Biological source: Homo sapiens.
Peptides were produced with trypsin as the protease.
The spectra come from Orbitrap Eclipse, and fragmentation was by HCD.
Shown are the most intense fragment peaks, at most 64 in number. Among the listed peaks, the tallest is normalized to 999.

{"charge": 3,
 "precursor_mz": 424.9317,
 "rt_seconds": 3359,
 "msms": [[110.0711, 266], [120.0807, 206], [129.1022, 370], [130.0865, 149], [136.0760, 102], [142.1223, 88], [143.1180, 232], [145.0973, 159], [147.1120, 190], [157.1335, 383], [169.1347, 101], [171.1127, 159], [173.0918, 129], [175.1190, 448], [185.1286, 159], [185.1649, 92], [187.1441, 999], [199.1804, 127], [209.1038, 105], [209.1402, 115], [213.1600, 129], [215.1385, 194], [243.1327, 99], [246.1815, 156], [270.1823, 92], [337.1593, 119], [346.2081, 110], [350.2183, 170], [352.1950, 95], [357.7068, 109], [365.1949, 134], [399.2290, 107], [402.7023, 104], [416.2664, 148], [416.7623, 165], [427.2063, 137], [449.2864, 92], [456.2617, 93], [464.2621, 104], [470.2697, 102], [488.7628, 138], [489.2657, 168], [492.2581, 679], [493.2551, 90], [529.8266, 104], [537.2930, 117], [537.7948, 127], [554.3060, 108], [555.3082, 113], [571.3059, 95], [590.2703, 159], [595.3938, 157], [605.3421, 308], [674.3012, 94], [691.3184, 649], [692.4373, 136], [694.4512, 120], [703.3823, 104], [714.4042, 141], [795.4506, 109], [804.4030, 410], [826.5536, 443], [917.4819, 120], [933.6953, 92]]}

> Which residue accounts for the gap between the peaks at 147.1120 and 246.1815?
Measured gap 99.0695 versus residue mass 99.0684: a match to valine (V).

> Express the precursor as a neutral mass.
1271.773 Da, the result of (m/z minus 1.00728) times 3.

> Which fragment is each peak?
y1 +K	147.11
y2 +V	246.18
y5 +LHV	595.39
y6 +V	694.45
y7++ +H	416.27
y9++ +LN	529.83
b2 +TI	215.14
y1-H2O	129.10
y1-NH3	130.09
b8-NH3++	456.26
a2	187.14
internal-HVL	350.22
internal-LNH	365.19
internal-VLHV	449.29
internal-LNHV	464.26
Imm-H	110.07

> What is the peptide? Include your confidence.
TILNHVLHVVK
How sure: 99%

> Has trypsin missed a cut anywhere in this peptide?
The peptide contains none.

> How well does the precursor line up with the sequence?
theoretical_mz=424.9311; error=+1.5 ppm.